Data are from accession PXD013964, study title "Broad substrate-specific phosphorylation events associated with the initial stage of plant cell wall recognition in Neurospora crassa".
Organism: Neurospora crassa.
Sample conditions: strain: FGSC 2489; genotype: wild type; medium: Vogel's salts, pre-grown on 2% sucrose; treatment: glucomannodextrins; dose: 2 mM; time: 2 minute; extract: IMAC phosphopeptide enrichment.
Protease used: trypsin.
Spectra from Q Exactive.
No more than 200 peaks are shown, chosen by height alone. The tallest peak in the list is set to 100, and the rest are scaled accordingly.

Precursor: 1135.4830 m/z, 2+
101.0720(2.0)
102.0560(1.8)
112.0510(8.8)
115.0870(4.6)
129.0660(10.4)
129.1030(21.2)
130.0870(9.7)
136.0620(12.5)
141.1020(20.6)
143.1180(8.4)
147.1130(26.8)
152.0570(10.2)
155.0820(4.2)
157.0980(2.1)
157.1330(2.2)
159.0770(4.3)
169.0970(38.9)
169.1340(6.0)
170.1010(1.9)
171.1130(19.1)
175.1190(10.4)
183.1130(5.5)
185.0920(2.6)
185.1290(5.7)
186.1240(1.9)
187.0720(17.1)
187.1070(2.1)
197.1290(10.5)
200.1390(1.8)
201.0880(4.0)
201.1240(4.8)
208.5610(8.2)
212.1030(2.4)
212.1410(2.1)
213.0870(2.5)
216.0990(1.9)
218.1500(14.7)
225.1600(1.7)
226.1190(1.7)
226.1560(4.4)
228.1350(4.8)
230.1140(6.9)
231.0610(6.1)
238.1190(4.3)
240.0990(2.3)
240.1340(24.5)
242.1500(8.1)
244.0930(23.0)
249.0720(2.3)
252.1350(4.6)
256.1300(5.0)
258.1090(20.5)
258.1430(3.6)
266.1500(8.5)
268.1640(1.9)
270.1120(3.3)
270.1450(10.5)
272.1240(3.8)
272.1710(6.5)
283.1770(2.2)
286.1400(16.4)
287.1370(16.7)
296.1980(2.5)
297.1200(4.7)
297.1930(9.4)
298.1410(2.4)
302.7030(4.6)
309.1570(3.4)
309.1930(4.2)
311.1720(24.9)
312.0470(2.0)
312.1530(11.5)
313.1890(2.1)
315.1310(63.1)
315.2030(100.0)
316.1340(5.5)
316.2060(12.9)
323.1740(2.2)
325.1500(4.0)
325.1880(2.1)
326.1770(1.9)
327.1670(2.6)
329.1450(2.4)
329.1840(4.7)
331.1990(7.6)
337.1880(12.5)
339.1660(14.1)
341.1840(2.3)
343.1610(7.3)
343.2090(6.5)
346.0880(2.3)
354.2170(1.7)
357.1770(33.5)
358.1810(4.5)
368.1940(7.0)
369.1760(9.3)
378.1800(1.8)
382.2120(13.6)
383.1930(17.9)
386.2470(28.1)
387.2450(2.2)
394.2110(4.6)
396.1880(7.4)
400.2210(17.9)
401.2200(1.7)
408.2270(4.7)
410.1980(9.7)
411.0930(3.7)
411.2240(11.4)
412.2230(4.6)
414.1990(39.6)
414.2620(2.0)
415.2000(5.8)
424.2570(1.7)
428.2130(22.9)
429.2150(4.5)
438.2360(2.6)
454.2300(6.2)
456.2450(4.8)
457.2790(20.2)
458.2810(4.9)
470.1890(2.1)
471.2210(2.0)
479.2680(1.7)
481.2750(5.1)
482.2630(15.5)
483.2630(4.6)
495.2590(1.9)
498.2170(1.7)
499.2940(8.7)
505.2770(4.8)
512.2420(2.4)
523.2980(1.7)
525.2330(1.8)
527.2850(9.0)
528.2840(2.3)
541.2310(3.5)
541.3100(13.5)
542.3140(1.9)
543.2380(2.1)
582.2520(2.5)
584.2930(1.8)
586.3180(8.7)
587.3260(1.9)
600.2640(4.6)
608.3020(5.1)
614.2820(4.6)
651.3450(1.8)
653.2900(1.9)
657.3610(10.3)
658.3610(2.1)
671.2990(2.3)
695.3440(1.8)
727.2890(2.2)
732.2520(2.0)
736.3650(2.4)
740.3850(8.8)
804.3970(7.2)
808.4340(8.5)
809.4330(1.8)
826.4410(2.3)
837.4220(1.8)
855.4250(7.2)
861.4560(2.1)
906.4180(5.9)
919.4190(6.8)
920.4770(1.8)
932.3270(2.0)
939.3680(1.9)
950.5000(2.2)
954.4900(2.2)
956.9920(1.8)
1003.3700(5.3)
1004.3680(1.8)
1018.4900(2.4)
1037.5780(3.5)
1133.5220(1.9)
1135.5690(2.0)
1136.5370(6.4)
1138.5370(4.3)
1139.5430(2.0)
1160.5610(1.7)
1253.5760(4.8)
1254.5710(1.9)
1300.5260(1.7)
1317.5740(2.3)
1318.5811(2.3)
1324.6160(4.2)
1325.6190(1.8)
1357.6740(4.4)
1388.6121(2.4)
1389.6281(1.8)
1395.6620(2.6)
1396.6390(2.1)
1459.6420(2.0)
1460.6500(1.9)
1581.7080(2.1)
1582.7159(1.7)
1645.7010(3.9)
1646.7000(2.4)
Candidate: IGADAVGEAADS[+79.9663]DVDM[+15.9949]AEAAPAK 99%
Theoretical neutral mass: 2268.9457 Da | Mass error: +2.5 ppm | Matched intensity: 50% | Bond coverage: 19 of 22 | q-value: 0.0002 | Neutral mass: 2268.951 Da | Residues whose order the peaks leave open: I1-G2, E8-A10
Fragment assignments: y1 at 147.1130; y2 at 218.1500; y3 at 315.2030; y4 at 386.2470; y5 at 457.2790; y6 at 586.3180; y7 at 657.3610; y8 at 804.3970; y9 at 919.4190; y10 at 1018.4900; y11 at 1133.5220; y12 at 1300.5260; b2 at 171.1130; b3 at 242.1500; b4 at 357.1770; b5 at 428.2130; b6 at 527.2850; b7 at 584.2930; b10 at 855.4250; y1-H2O at 129.1030; y1-NH3 at 130.0870; y2-H2O at 200.1390; y2-NH3 at 201.1240; y3-H2O at 297.1930; y10-CH4SO at 954.4900; y13-H3PO4 at 1317.5740; y14-H3PO4 at 1388.6121; y15-H3PO4 at 1459.6420; y17-H3PO4 at 1645.7010; b4-H2O at 339.1660; b5-H2O at 410.1980; b8-H2O at 695.3440; b10-H2O at 837.4220; b14-H3PO4 at 1253.5760; a2 at 143.1180; a4 at 329.1840; a5 at 400.2210; internal AVG at 228.1350; internal AAP at 240.1340; internal GAD at 244.0930; internal ADA at 258.1090; internal EAA at 272.1240; internal DAV at 286.1400; internal AAPA at 311.1720; internal GADA at 315.1310; internal GEAA at 329.1450; internal DAVG at 343.1610; internal EAAP at 369.1760; immonium E at 102.0560; internal GADA isotope at 316.1340; y3 isotope at 316.2060; b4 isotope at 358.1810; b5 isotope at 429.2150; y5 isotope at 458.2810; b6 isotope at 528.2840; y6 isotope at 587.3260; y7 isotope at 658.3610; b14-H3PO4 isotope at 1254.5710; y13-H3PO4 isotope at 1318.5811; y15-H3PO4 isotope at 1460.6500; y17-H3PO4 isotope at 1646.7000